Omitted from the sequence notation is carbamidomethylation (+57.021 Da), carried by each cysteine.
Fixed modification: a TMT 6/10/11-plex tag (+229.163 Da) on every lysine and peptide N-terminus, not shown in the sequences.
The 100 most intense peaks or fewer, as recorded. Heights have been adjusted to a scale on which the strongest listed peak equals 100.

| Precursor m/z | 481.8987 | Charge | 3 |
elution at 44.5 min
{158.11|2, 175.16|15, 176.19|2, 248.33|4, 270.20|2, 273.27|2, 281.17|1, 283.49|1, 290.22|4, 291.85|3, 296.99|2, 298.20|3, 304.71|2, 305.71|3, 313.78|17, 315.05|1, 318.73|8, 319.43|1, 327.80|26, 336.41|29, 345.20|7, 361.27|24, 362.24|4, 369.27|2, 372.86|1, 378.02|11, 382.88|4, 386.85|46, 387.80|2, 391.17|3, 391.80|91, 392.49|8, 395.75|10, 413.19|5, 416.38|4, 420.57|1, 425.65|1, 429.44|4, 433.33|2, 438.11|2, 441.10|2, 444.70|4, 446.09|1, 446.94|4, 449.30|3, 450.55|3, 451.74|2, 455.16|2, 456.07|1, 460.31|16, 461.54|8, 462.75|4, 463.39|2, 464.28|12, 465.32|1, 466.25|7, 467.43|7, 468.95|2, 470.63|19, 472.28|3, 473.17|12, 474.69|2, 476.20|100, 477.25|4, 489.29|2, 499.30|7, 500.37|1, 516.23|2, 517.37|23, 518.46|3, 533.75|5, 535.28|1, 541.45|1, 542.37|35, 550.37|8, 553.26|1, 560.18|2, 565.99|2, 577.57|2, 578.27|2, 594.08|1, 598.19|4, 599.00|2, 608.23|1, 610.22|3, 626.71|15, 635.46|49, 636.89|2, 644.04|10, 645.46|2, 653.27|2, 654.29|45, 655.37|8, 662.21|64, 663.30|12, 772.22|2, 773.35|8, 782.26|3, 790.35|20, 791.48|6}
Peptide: DATHQWDADR, secure, 99%
Modified residues: only the fixed ones; Monoisotopic mass: 1442.6741 Da; Precursor error: +0.1 ppm; Intensity explained: 66%; Bonds covered: 9 of 9; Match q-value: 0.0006; Protein: Uncharacterized protein (PAPYR_5296, A0ABQ8UHS0); Location: 977-986; Precursor neutral mass: 1442.674 Da
Labelled peaks:
m/z 175.16: y1
m/z 290.22: y2
m/z 327.80: b4²⁺
m/z 345.20: b1
m/z 361.27: y3
m/z 362.24: y3 13C
m/z 386.85: y6-H2O²⁺
m/z 391.80: b5²⁺
m/z 395.75: y6²⁺
m/z 416.38: b2
m/z 464.28: y7²⁺
m/z 476.20: y4
m/z 477.25: y4 13C
m/z 499.30: b3-H2O
m/z 500.37: b3-H2O 13C
m/z 517.37: b3
m/z 518.46: b3 13C
m/z 542.37: b7²⁺
m/z 635.46: b9²⁺
m/z 654.29: b4
m/z 655.37: b4 13C
m/z 662.21: y5
m/z 663.30: y5 13C
m/z 782.26: b5
m/z 790.35: y6
m/z 791.48: y6 13C

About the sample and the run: Organism: Paratrimastix pyriformis. Sample conditions: material: cells; tmt channels: differential centrifugation subcellular fractions (LOPIT). Enzyme: trypsin. Which instrument and fragmentation? Orbitrap Fusion and CID. MS2 resolution: low (0.5 m/z tolerance).